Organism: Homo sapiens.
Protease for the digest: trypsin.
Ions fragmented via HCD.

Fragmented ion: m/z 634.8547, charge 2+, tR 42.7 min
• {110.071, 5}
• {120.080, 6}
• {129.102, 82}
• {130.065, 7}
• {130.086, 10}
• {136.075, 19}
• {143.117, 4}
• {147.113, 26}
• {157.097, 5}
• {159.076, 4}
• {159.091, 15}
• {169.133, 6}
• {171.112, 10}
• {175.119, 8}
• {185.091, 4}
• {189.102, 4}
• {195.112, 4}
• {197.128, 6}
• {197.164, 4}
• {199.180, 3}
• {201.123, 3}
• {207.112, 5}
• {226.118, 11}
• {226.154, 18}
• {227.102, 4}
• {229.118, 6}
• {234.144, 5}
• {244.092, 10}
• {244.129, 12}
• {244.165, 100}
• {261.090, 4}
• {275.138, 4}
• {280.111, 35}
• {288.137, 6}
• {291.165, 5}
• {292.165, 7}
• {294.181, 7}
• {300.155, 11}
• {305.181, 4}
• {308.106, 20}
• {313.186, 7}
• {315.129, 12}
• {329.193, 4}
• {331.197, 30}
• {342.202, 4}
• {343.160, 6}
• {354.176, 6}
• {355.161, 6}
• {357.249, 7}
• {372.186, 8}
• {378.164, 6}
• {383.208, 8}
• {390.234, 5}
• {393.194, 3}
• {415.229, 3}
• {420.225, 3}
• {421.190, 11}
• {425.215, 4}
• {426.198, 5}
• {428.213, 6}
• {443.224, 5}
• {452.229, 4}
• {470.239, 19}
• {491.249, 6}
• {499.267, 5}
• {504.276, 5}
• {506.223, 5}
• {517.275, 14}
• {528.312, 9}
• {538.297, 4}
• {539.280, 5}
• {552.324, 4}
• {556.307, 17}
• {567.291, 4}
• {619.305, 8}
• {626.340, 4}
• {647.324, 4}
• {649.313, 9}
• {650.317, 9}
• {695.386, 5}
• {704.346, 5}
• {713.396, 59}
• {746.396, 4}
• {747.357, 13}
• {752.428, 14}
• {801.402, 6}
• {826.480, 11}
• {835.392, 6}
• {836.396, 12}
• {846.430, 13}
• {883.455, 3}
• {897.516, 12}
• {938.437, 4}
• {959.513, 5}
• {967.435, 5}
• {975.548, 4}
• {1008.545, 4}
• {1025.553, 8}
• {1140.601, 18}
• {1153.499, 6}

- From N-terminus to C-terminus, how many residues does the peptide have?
  11 residues.

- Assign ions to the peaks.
  147.113: y1
244.165: y2
331.197: y3
517.275: y4
713.396: y6
826.480: y7
897.516: y8
1140.601: y10
244.129: b2
372.186: b3
443.224: b4
556.307: b5
752.428: b7
129.102: y1-H2O
130.086: y1-NH3
226.154: y2-H2O
313.186: y3-H2O
499.267: y4-H2O
695.386: y6-H2O
1008.545: y9-NH3
226.118: b2-H2O
227.102: b2-NH3
354.176: b3-H2O
355.161: b3-NH3
425.215: b4-H2O
426.198: b4-NH3
538.297: b5-H2O
539.280: b5-NH3
415.229: a4
528.312: a5
626.340: precursor-NH3++
157.097: internal SP-CO
169.133: internal PV-CO
185.091: internal SP
197.128: internal PV
244.092: internal DQ
315.129: internal DQA
383.208: internal PVW
428.213: internal DQAL
470.239: internal PVWS
567.291: internal PVWSP
159.091: imm W

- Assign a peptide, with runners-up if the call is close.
  KDQALPVWSPK 99%

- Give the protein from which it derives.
  TRAF3-interacting JNK-activating modulator (TRAF3IP3, Q9Y228), residues 437 to 447.

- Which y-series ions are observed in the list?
  y1, y2, y3, y4, y6, y7, y8 and y10.